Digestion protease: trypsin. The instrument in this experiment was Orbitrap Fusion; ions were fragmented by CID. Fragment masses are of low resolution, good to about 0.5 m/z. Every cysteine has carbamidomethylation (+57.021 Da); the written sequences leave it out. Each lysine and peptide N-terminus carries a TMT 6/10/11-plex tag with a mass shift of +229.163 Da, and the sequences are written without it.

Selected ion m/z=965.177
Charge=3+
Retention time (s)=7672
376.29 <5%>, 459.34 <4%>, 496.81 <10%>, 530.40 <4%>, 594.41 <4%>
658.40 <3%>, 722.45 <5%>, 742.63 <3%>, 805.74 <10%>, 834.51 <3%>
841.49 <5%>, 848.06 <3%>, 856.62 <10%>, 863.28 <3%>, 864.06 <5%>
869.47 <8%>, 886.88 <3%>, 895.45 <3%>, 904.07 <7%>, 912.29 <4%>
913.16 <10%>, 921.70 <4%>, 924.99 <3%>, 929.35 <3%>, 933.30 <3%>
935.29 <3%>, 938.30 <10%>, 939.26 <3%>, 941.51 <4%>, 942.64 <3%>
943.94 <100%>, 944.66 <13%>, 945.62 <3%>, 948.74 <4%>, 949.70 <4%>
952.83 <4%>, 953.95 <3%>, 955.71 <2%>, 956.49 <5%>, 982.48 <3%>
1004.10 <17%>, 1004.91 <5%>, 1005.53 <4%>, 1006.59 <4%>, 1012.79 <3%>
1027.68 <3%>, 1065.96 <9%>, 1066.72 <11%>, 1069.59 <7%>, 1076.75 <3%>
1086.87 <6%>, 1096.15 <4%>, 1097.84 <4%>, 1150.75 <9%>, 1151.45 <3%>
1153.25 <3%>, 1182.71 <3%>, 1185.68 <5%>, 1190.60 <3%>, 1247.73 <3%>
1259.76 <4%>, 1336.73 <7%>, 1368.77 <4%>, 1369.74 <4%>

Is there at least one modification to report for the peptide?
Yes. Mods: oxidation on M20.

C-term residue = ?
Lysine (K)

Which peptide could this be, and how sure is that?
AVTGYRDPYTEQTISLFQAM(ox)K (prob. 99%)

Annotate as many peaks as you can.
1004.10 b(16)-H2O++, 496.81 b(7)++, 805.74 b(12)++, 856.62 b(13)++, 913.16 b(14)++, 1150.75 b(18)++, 869.47 y(5), 1069.59 y(7), 376.29 y(1), 956.49 b(15)++, 722.45 y(4), 594.41 y(3), 1259.76 b(20)++, 530.40 a(4), 1182.71 y(8), 982.48 y(6), 1247.73 y(19)++

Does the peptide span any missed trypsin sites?
No cut occurred after R6, so the count is 1.

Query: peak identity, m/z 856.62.
The ion b(13)++ accounts for m/z 856.62: the first 13 residues (AVTGYRDPYTEQT), charge 2+.

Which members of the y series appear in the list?
y1, y3, y4, y5, y6, y7, y8 and y19.